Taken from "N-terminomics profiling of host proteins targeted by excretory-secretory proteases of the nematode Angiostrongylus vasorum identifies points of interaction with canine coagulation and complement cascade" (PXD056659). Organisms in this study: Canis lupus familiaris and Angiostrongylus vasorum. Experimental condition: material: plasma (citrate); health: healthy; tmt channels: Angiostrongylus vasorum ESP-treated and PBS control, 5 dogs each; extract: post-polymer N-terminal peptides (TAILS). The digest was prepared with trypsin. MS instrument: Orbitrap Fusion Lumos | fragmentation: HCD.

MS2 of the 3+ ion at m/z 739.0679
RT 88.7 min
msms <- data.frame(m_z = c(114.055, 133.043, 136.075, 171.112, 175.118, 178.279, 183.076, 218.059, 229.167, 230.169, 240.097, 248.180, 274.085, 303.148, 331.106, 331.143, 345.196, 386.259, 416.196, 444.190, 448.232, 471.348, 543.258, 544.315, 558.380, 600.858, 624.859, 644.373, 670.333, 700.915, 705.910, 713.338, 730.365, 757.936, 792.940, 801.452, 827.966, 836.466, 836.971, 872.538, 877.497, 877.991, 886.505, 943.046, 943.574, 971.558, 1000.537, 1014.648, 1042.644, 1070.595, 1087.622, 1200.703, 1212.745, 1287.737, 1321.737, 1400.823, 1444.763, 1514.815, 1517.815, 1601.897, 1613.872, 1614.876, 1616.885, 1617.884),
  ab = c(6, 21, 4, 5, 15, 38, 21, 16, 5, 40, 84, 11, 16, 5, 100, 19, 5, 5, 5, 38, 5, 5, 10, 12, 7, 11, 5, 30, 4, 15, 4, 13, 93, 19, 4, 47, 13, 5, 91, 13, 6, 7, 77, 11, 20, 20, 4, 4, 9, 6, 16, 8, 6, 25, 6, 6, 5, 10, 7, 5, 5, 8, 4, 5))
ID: (ac)-AC(cam)GLVASNLSLK(tmt)PGQC(cam)LR, probability 0.99
Modifications: acetylation on the N-terminus, carbamidomethylation on C2, a TMT 6/10/11-plex tag on K12 and carbamidomethylation on C16
Theoretical neutral mass: 2214.1816 Da
Bond coverage: 14 of 17
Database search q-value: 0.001
Source protein: Galectin (A0A8C0QJS6)
Observed mass: 2214.182 Da
Residues whose order the peaks leave open: P13-Q15, C16-L17
Ions assigned: 114.06 (b1); 133.04 (immonium C(cam)); 171.11 (GL internal); 175.12 (y1); 218.06 (C(cam)G internal); 230.17 (whole tag); 274.09 (b2); 331.11 (b3); 331.14 (C(cam)GL internal); 416.20 (a4); 444.19 (b4); 448.23 (y3); 471.35 (LK(tmt) internal); 543.26 (b5); 544.32 (y7 2+); 558.38 (SLK(tmt) internal); 600.86 (y8 2+); 644.37 (y9 2+); 700.92 (y10 2+); 713.34 (y6-NH3); 730.37 (y6); 757.94 (y11 2+); 792.94 (y12-NH3 2+); 801.45 (y12 2+); 827.97 (y13-H2O 2+); 836.97 (y13 2+); 877.50 (y14-H2O 2+); 877.99 (y14-NH3 2+); 886.51 (y14 2+); 943.05 (y15 2+); 971.56 (y16 2+); 1070.60 (y7-NH3); 1087.62 (y7); 1200.70 (y8); 1287.74 (y9); 1400.82 (y10); 1601.90 (y12)